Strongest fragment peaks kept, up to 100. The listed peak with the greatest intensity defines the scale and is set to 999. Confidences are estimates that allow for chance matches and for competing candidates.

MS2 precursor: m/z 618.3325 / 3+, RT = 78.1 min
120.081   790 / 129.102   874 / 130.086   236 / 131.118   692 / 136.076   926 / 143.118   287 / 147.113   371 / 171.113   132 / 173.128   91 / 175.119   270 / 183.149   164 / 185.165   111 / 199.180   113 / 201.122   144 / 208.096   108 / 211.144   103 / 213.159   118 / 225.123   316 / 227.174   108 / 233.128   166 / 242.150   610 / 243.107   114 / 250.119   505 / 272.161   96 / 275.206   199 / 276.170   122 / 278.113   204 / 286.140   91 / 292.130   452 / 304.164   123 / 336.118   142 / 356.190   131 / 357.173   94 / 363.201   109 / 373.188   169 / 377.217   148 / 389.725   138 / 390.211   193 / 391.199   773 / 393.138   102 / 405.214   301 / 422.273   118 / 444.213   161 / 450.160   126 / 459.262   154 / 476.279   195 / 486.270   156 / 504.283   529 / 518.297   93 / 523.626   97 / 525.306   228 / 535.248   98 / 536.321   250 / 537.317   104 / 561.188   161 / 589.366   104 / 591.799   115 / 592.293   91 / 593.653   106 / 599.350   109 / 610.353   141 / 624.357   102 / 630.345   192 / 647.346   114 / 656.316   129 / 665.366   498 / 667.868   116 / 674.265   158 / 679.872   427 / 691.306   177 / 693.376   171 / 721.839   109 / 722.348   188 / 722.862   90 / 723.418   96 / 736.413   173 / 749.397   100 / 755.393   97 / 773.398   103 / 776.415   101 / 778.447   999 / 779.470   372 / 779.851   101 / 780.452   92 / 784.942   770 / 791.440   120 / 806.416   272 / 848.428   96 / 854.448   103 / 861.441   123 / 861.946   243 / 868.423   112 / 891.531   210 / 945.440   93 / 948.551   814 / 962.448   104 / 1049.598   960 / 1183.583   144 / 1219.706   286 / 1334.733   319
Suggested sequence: IQNYDGLTGILENFKK
Posterior probability: 99%
Other contenders: n/a
PTMs: none | Elemental formula: C84H133N21O26 | Mass error: +1.4 ppm | Explained intensity: 56% | Bonds covered: 14 of 15 | Protein: VWFA domain-containing protein (A0A8C4F001) | Species: Dicentrarchus labrax | Neutral mass: 1851.976 Da | Residues the ladder does not order: I1-Q2
Peaks accounted for: 147.113 = y1, 275.206 = y2, 422.273 = y3, 536.321 = y4, 665.366 = y5, 778.447 = y6, 389.725 = y6 2+, 891.531 = y7, 948.551 = y8, 1049.598 = y9, 525.306 = y9 2+, 1219.706 = y11, 610.353 = y11 2+, 1334.733 = y12, 667.868 = y12 2+, 749.397 = y13 2+, 806.416 = y14 2+, 242.150 = b2, 356.190 = b3, 691.306 = b6, 962.448 = b9, 129.102 = y1-H2O, 130.086 = y1-NH3, 647.346 = y5-H2O, 861.441 = y15-H2O 2+, 861.946 = y15-NH3 2+, 225.123 = b2-NH3, 674.265 = b6-NH3, 945.440 = b9-NH3, 143.118 = int GL-CO, 171.113 = int GL, 199.180 = int IL-CO, 227.174 = int IL, 243.107 = int QN, 250.119 = int NY-CO, 272.161 = int GLT, 276.170 = int FK, 278.113 = int NY, 286.140 = int DGL, 336.118 = int YDG, 390.211 = int NFK, 393.138 = int NYD, 450.160 = int NYDG, 120.081 = F immonium, 136.076 = Y immonium

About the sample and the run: The sample was sourced from Dicentrarchus labrax. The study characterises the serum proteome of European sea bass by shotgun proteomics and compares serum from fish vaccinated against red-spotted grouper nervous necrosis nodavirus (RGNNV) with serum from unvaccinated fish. The sample: material: blood serum. Peptides were produced with trypsin as the protease. Instrument = Orbitrap Exploris 480.